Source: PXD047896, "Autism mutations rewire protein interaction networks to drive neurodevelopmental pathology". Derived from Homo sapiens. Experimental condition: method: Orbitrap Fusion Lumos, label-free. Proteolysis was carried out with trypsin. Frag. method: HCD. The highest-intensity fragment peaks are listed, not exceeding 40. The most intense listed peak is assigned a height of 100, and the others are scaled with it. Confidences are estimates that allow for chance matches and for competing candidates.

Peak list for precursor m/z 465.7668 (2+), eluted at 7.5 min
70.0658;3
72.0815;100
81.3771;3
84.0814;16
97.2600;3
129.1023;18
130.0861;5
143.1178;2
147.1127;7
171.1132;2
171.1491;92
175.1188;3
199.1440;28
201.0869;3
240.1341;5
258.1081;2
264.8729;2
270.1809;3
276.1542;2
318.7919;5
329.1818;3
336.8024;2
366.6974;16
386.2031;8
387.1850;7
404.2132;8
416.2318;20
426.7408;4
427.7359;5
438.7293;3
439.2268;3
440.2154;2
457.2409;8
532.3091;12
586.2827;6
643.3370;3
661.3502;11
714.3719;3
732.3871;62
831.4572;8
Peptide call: VVAEKQEK
Probability correct: 99%
Molecular formula: C40H71N11O14
Monoisotopic mass: 929.5182 Da
Precursor error: +0.9 ppm
Share of listed intensity explained: 90%
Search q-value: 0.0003
From protein: Putative RNA-binding protein Luc7-like 2 (LUC7L2, Q9Y383)
Protein's organism: Homo sapiens
Neutral mass: 929.519 Da
Stretches of unproven order: none
Labelled peaks: y1 147.1127; y2 276.1542; y3 404.2132; y4 532.3091; y5 661.3502; y6 732.3871; y6(2+) 366.6974; y7 831.4572; y7(2+) 416.2318; b2 199.1440; b3 270.1809; y1-H2O 129.1023; y1-NH3 130.0861; y3-H2O 386.2031; y3-NH3 387.1850; y5-H2O 643.3370; y6-H2O 714.3719; a2 171.1491; internal-VA-CO 143.1178; internal-VA 171.1132; internal-AE 201.0869; internal-QE 258.1081; internal-AEK 329.1818; internal-AEKQ 457.2409; Imm-V 72.0815; Imm-K-NH3 84.0814